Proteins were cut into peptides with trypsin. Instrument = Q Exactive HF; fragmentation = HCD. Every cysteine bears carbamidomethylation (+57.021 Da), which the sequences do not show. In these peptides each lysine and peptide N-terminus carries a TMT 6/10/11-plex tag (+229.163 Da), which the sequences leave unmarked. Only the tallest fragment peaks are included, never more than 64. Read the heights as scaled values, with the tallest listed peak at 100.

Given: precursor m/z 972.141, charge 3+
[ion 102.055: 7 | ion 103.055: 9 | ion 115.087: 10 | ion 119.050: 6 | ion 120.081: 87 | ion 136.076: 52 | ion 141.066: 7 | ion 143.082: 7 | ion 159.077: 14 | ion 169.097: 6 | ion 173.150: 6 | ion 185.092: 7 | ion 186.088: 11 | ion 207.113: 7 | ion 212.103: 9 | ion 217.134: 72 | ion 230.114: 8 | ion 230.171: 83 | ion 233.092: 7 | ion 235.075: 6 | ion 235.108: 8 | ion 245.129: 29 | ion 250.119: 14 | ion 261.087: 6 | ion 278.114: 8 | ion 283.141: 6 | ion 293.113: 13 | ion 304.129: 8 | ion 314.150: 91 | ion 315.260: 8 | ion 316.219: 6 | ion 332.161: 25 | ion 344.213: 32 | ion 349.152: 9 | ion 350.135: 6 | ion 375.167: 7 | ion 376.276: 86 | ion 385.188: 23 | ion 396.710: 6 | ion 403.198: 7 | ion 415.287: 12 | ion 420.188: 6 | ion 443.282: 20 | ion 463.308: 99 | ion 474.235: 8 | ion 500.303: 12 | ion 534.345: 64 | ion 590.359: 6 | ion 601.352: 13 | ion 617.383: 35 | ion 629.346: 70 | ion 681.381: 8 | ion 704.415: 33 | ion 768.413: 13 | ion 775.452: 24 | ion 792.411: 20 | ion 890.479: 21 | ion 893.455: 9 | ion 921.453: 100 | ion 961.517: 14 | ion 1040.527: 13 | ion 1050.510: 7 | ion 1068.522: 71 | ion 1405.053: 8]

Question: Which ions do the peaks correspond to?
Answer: 376.276 y1 +K; 463.308 y2 +S; 534.345 y3 +A; 681.381 y4 +M[Oxidation]; 768.413 y5 +S; 344.213 b1 +N; 443.282 b2 +V; 500.303 b3 +G; 629.346 b4 +E; 792.411 b5 +Y; 921.453 b6 +E; 1068.522 b7 +F; 617.383 y4-CH4SO; 704.415 y5-CH4SO; 775.452 y6-CH4SO; 890.479 y7-CH4SO; 961.517 y8-CH4SO; 1050.510 b7-H2O; 316.219 a1; 415.287 a2; 601.352 a4; 893.455 a6; 1040.527 a7; 115.087 AA-CO internal; 141.066 SA-H2O internal; 143.082 AA internal; 159.077 SA internal; 186.088 AN internal; 207.113 FS-CO internal; 212.103 SAA-H2O internal; 217.134 FP-CO internal; 230.114 SAA internal; 235.075 SM[Oxidation] internal; 235.108 FS internal; 245.129 FP internal; 250.119 NY-CO internal; 278.114 NY internal; 293.113 EY internal; 314.150 PFS-H2O internal; 332.161 PFS internal; 349.152 ANY internal; 350.135 GEY internal; 403.198 PFSA internal; 420.188 AANY internal; 474.235 PFSAA internal; 102.055 imm. E; 120.081 imm. F; 136.076 imm. Y; 230.171 tag ion

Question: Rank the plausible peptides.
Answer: NVGEYEFPFSAAANYADASM[Oxidation]ASK - 0.99

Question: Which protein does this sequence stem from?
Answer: Uncharacterized protein (EHUX00137_LOCUS36808, A0A7S3WYB4), residues 136 to 158 (other genes whose proteins hold it: 1).

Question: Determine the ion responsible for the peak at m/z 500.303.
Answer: Assignment for m/z 500.303: b3, i.e. the first 3 residues (NVG), charge 1+.